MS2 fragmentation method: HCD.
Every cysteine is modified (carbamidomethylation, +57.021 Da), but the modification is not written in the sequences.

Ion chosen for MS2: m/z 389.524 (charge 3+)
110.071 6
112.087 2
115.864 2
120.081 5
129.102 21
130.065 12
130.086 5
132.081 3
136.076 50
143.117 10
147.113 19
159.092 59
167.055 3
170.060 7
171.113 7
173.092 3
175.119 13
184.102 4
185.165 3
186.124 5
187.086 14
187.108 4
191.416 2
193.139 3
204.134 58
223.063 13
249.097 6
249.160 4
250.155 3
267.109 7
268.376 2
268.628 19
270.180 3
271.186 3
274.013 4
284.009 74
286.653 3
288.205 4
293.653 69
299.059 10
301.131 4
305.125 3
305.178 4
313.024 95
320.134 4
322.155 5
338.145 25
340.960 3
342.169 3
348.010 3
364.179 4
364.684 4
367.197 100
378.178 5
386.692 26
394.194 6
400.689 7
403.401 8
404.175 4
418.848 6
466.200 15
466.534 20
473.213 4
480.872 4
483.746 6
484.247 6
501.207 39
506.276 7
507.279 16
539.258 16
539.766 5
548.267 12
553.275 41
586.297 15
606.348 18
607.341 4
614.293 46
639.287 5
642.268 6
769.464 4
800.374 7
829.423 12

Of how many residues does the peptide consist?
9 residues.

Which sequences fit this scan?
AEHYLWYGK - 0.99

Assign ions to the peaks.
367.197 y3 | 159.092 Imm-W | 204.134 y2 | 136.076 Imm-Y | 614.293 b5 | 553.275 y4 | 501.207 b4 | 338.145 b3 | 129.102 y1-H2O | 268.628 y4-NH3^2 | 147.113 y1 | 539.258 y8-H2O^2 | 586.297 a5 | 829.423 y6 | 548.267 y8^2 | 800.374 b6 | 400.689 b6^2 | 267.109 EH internal | 484.247 y7^2 isotope | 249.097 EH-H2O internal | 110.071 Imm-H | 483.746 y7^2 | 130.086 y1-NH3 | 186.124 y2-H2O | 187.108 y2-NH3 | 301.131 HY internal | 184.102 y3^2 | 473.213 b7-H2O^2 | 320.134 b3-H2O | 173.092 a2

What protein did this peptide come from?
Advillin (AVIL, O75366), residues 549 to 557.

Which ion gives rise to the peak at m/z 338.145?
Peak at m/z 338.145, assigned b3: the first 3 residues (AEH), charge 1+.

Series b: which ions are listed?
b3, b4, b5 and b6.